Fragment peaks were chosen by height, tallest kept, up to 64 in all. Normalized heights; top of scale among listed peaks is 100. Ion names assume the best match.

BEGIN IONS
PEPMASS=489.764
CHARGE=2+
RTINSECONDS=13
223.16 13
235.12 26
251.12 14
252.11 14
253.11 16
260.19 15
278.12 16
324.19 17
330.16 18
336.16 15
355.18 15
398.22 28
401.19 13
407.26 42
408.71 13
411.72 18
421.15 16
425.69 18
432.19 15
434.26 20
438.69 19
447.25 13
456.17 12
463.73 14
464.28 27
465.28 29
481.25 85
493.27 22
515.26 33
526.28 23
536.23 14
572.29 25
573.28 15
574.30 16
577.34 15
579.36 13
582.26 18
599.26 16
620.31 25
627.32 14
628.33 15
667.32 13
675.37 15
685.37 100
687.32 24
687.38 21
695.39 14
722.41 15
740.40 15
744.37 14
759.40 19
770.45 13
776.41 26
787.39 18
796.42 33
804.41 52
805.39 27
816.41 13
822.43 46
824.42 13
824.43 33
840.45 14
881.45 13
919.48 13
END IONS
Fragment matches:
y4: 515.26
y5 +G: 572.29
y6 +L: 685.37
y7 +H: 822.43
y7++: 411.72
b3 +RHL: 407.26
b4 +G: 464.28
b6 +PN: 675.37
b7 +E: 804.41
y3-NH3: 401.19
y5-NH3++: 278.12
y7-NH3: 805.39
b4-NH3: 447.25
b7-NH3: 787.39
precursor-NH3++: 481.25
Candidates:
1) RHLGPNER, probability 50%
2) RHIGPNER, probability 50%
The sequence fits with Ile and with Leu.
Measured neutral mass: 977.513 Da

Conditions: The sample was prepared from Adineta vaga. Recorded for this sample: material: whole animal soluble protein extract. Protease: trypsin. Spectrometer: timsTOF Pro.